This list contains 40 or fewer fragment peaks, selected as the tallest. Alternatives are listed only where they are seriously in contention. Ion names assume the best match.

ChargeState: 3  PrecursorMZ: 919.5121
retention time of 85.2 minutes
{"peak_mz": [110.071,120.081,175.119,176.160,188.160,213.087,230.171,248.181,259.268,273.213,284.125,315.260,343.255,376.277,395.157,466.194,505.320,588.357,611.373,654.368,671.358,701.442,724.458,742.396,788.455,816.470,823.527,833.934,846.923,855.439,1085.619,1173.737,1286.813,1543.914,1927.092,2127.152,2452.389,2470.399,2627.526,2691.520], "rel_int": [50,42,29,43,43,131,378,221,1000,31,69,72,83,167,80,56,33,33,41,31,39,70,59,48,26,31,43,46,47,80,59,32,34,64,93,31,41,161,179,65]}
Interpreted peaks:
- intact tag, 230.171
- y1, 376.277
- b1, 343.255
- a1, 315.260
- y4-CH4SO, 701.442
- y9-CH4SO, 1543.914
- b8-CH4SO, 1085.619
- b5-CH4SO, 724.458
- b6-CH4SO, 823.527
- Imm-F, 120.081
- b4-CH4SO, 611.373
- y7-CH4SO, 1286.813
- y3-CH4SO, 588.357
- y2, 505.320
- y5-CH4SO, 816.470
- b5, 788.455
Peptide: (+229.16)-LM(+15.99)QGLVFDQELK(+229.16)DLM(+15.99)EK(+229.16) (90%)
PTMs: a TMT 6/10/11-plex tag on the N-terminus, oxidation on M2, a TMT 6/10/11-plex tag on K12, oxidation on M15 and a TMT 6/10/11-plex tag on K17
Molecular formula: C114[13C]12H209N24[15N]3O36S2
Calculated mass: 2755.5109 Da
Precursor mass error: +1.3 ppm
Matched intensity: 32%
Bond coverage: 4 of 16
Protein match: Spore coat protein F-like protein YraG (yraG, O07919)
Location: 30-46
Taxon: Bacillus subtilis

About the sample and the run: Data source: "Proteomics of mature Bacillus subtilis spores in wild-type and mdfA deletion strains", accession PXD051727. The sample was obtained from Bacillus subtilis PY79. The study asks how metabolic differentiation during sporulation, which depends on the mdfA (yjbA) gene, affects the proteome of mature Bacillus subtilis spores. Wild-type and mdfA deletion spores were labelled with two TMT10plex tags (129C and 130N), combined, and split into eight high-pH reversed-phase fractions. Recorded for this sample: strain: PY79; material: mature spores; extract: high pH reversed-phase peptide fraction; fraction: 4. Digested with trypsin. Which instrument? Orbitrap Fusion.